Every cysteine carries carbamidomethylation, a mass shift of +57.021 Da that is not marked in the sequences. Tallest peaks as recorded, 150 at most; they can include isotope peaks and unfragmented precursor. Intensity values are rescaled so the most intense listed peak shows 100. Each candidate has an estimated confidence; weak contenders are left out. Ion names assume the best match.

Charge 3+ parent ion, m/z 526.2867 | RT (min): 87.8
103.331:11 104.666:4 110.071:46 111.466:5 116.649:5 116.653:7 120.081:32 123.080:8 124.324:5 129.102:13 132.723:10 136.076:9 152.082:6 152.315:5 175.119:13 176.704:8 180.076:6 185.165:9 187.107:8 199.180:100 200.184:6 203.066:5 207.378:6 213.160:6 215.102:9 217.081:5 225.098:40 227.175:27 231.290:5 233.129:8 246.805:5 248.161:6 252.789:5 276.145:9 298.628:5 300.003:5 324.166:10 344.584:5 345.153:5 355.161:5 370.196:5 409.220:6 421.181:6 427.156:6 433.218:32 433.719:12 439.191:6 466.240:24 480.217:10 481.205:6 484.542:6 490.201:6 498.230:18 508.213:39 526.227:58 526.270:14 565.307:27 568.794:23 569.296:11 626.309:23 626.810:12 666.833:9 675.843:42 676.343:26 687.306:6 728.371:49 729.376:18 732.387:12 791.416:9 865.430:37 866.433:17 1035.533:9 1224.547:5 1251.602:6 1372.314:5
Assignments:
175.119 → y1 +R
409.220 → y3 +FS
466.240 → y4 +G
565.307 → y5 +V
728.371 → y6 +Y
865.430 → y7 +H
433.218 → y7²⁺
1035.533 → y9 +GL
568.794 → y10²⁺ +T
1251.602 → y11 +D
626.309 → y11²⁺
675.843 → y12²⁺ +V
732.387 → y13²⁺ +I
227.175 → b2 +LI
666.833 → y12-H2O²⁺
199.180 → a2
185.165 → internal-IV-CO
187.107 → internal-VD-CO
213.160 → internal-IV
215.102 → internal-VD
217.081 → internal-DT
110.071 → Imm-H
120.081 → Imm-F
136.076 → Imm-Y
200.184 → a2 iso1
433.719 → y7²⁺ iso1
569.296 → y10²⁺ iso1
626.810 → y11²⁺ iso1
676.343 → y12²⁺ iso1
729.376 → y6 iso1
866.433 → y7 iso1
Plausible peptides:
- LIVDTGLHYVGFSR - 99%
Formula: C73H113N19O20 | Calculated monoisotopic mass: 1575.8409 Da | Error: -1.7 ppm | Share of listed intensity explained: 61% | Backbone bonds with an ion: 11 of 13 | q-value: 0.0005 | Residues whose order the peaks leave open: G6-L7, F12-S13

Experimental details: The sample comes from Stylophora pistillata. The study maps spatial protein–protein interactions among the organic matrix proteins embedded in the skeleton of the stony coral Stylophora pistillata. Cleaned, powdered skeleton was chemically cross-linked with BS3, then decalcified in EDTA, giving EDTA-soluble and EDTA-insoluble protein fractions. Cross-linked peptides were identified by tandem mass spectrometry to build interaction networks. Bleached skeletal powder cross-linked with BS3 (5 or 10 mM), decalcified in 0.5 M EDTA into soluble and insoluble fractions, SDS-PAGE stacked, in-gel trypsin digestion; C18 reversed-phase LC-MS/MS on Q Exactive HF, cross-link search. Sample details: material: skeleton (cleaned skeletal powder); treatment: BS3 cross-linking; extract: EDTA-soluble skeletal organic matrix. Digestion enzyme: trypsin. Recorded on Q Exactive HF.